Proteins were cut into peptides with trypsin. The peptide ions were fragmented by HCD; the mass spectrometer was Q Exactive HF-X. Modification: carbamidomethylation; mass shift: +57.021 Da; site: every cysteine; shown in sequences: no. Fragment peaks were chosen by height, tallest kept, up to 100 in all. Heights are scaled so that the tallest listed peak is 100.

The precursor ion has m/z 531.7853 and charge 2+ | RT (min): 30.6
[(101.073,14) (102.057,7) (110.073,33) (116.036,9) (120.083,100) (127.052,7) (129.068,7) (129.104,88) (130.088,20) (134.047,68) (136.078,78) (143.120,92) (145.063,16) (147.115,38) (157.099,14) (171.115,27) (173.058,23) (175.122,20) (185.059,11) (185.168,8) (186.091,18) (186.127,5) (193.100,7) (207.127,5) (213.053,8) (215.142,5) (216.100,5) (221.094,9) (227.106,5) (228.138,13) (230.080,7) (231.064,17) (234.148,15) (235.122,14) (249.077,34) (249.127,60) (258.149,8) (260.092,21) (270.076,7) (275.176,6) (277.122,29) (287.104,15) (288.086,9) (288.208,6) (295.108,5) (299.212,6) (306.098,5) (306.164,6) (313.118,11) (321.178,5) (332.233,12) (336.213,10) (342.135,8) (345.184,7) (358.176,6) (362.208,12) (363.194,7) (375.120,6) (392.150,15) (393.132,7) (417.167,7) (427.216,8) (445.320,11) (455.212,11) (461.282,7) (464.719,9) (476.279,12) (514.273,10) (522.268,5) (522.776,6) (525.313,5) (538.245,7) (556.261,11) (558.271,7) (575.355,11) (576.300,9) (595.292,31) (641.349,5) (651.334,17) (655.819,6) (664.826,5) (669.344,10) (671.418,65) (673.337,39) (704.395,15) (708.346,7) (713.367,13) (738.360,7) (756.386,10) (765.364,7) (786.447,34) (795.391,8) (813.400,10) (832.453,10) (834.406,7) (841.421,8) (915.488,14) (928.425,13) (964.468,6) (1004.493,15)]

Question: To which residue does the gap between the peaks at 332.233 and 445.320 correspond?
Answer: The spacing of 113.087 matches leucine or isoleucine (L/I), whose residue mass is 113.084.

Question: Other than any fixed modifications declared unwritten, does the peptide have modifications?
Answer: No, none.

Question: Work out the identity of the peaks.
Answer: {"y1": 147.115, "y3": 332.233, "y4": 445.320, "y6": 671.418, "y6^2": 336.213, "y7": 786.447, "y8": 915.488, "b2": 277.122, "b3": 392.150, "y1-H2O": 129.104, "y1-NH3": 130.088, "a2": 249.127, "p-H2O^2": 522.776, "internal IGK": 299.212, "internal EDP": 342.135, "internal PEIGK": 525.313, "E immonium": 102.057, "F immonium": 120.083}

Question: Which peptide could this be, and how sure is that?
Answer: FEDPEIGKK
Conf.: high, 99%
Could also be: -
Probably co-isolated: DNGAEVIESK (2+, m/z 531.27): b2 230.080, y2 234.148, b3 287.104, y3 363.194, y4 476.279, y6 704.395, y8 832.453